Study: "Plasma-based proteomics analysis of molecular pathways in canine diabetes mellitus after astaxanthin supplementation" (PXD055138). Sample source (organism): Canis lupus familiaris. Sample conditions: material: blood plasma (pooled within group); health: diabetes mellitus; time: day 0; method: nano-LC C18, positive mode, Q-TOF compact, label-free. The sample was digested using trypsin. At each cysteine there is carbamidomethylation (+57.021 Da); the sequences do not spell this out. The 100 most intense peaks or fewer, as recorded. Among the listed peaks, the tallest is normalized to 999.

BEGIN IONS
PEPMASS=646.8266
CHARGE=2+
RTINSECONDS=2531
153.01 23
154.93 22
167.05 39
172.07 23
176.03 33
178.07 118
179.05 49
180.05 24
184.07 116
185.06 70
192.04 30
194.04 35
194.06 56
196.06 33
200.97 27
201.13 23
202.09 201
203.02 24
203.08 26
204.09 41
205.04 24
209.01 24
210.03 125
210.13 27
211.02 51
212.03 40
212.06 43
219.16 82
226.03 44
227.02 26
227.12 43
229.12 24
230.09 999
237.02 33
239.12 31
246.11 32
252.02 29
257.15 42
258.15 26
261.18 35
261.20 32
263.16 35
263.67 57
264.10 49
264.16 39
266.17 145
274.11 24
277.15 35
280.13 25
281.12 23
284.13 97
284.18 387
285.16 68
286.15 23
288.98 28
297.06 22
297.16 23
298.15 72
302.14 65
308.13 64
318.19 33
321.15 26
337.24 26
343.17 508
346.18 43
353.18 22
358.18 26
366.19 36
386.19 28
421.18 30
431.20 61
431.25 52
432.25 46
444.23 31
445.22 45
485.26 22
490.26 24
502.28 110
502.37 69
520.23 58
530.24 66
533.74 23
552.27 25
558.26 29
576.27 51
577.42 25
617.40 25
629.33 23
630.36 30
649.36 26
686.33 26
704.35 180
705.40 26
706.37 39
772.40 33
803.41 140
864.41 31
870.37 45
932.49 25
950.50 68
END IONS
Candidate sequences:
- NDLFVSDAFHK (very high, 99%)
Formula: C59H85N15O18 | Intensity explained: 46% | Bond coverage: 7 of 10 | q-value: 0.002 | Order not shown by the fragments: N1-D2, S6-D7, H10-K11
Annotation: {"201.13": "DL-CO internal", "229.12": "DL internal", "230.09": "b2", "266.17": "y2-H2O", "274.11": "SDA internal", "284.13": "VSD-H2O internal", "284.18": "y2", "302.14": "VSD internal", "343.17": "b3", "421.18": "SDAF internal", "431.25": "y3", "485.26": "y4-NH3", "502.28": "y4", "686.33": "y6-H2O", "704.35": "y6", "803.41": "y7", "932.49": "y8-H2O", "950.50": "y8"}